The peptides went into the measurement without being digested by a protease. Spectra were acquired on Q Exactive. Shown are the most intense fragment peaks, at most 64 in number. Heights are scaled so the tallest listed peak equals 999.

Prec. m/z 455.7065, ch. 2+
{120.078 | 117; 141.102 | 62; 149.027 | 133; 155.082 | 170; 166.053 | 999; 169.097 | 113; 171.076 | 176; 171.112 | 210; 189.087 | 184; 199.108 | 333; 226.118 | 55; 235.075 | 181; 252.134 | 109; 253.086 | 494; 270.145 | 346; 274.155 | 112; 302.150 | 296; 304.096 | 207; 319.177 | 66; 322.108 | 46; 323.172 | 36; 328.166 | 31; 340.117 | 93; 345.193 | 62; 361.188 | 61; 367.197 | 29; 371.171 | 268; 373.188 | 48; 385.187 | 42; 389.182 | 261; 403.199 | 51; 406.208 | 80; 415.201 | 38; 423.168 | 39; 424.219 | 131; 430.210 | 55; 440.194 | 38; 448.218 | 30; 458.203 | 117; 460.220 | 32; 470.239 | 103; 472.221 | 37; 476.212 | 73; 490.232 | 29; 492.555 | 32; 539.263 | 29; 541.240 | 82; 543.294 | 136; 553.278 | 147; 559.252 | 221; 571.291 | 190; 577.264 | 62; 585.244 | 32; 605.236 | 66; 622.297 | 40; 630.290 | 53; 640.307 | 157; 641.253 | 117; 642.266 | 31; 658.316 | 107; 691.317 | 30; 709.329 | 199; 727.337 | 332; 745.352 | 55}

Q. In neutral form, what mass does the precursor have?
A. First m/z − 1.00728, then × 2: 909.398 Da.

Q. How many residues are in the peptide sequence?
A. It contains 9 residues.

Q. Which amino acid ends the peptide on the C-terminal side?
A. Methionine, i.e. M.

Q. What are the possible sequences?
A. TPAPGFSSM[+15.9949], probability 99%

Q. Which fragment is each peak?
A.
- 166.053: y1
- 253.086: y2
- 340.117: y3
- 641.253: y6
- 199.108: b2
- 270.145: b3
- 367.197: b4
- 424.219: b5
- 571.291: b6
- 658.316: b7
- 745.352: b8
- 189.087: y2-CH4SO
- 235.075: y2-H2O
- 322.108: y3-H2O
- 577.264: y6-CH4SO
- 252.134: b3-H2O
- 406.208: b5-H2O
- 553.278: b6-H2O
- 640.307: b7-H2O
- 727.337: b8-H2O
- 171.112: a2
- 543.294: a6
- 141.102: internal PA-CO
- 155.082: internal PG
- 169.097: internal PA
- 226.118: internal APG
- 302.150: internal PGF
- 323.172: internal PAPG
- 373.188: internal APGF
- 389.182: internal PGFS
- 470.239: internal PAPGF
- 476.212: internal PGFSS

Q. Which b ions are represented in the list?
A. b2, b3, b4, b5, b6, b7 and b8.

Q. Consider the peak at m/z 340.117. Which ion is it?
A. The signal at m/z 340.117 corresponds to y3, namely the last 3 residues (SSM), charge 1+.

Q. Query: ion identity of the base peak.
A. At m/z 166.053: y1, corresponding to the last residue (M), charge 1+.